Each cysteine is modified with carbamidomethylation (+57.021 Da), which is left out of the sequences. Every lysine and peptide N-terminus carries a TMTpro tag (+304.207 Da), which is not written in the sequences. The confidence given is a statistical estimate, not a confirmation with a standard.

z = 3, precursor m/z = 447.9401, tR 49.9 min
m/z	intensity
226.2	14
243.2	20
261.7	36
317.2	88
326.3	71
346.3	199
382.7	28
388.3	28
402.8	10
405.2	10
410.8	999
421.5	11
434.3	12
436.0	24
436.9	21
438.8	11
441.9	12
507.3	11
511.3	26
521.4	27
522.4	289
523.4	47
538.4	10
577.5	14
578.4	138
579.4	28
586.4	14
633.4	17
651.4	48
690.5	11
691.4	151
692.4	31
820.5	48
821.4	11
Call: MAALEAK [confident, 99%]
Elemental formula: C47[13C]14H106N10[15N]4O16S | Mass error: +0.1 ppm | Intensity explained: 88% | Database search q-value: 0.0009 | Protein: Lupus La protein (SSB, P05455) | Residues: 10-16 | Species: Homo sapiens | Residues the ladder does not order: M1-A2, A6-K7
Peak assignments: 522.4 [y(2)]; 261.7 [y(2) 2+]; 651.4 [y(3)]; 326.3 [y(3) 2+]; 382.7 [y(4) 2+]; 507.3 [b(2)]; 578.4 [b(3)]; 691.4 [b(4)]; 346.3 [b(4) 2+]; 820.5 [b(5)]; 410.8 [b(5) 2+]; 317.2 [y(3)-H2O 2+]; 523.4 [y(2) iso1]; 579.4 [b(3) iso1]; 692.4 [b(4) iso1]; 821.4 [b(5) iso1]

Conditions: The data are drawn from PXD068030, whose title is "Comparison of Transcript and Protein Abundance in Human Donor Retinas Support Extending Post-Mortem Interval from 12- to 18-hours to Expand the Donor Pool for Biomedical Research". Sample organism: Homo sapiens. Digestion protease: trypsin. Note that the data were acquired on Orbitrap Eclipse with CID fragmentation. Low-resolution MS/MS; allow 0.5 m/z on fragment masses.